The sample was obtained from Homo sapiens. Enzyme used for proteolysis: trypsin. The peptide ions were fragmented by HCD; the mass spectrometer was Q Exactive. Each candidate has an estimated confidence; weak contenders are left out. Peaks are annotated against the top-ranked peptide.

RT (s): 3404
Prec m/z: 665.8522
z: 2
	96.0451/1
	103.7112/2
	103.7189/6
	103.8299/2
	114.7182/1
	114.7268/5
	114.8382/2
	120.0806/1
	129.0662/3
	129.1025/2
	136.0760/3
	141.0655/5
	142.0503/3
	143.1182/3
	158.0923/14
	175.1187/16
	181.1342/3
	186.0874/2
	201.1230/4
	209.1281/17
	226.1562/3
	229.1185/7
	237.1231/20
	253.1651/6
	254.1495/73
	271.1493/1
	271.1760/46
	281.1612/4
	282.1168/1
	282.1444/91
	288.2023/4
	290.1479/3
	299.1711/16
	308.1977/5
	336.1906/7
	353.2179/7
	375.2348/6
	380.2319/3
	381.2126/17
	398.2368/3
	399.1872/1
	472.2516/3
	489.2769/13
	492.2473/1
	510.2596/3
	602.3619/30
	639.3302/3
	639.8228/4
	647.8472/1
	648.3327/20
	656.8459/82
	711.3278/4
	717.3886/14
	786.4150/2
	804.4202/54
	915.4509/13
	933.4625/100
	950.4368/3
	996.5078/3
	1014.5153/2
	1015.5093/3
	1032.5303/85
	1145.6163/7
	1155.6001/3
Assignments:
175.1187 y(1) +R
288.2023 y(2) +L
375.2348 y(3) +S
489.2769 y(4) +N
602.3619 y(5) +I
717.3886 y(6) +D
804.4202 y(7) +S
933.4625 y(8) +E
1032.5303 y(9) +V
1145.6163 y(10) +L
186.0874 b(1) +(cam)-Q
299.1711 b(2) +L
398.2368 b(3) +V
472.2516 y(4)-NH3
786.4150 y(7)-H2O
915.4509 y(8)-H2O
1014.5153 y(9)-H2O
1015.5093 y(9)-NH3
281.1612 b(2)-H2O
282.1444 b(2)-NH3
380.2319 b(3)-H2O
381.2126 b(3)-NH3
510.2596 b(4)-NH3
711.3278 b(6)-H2O
158.0923 a(1)
271.1760 a(2)
656.8459 p-H2O(2+)
201.1230 internal-SL
229.1185 internal-VE
First choice: (cam)-QLVESDINSLR
Match confidence: 0.65
Measured neutral mass: 1329.690 Da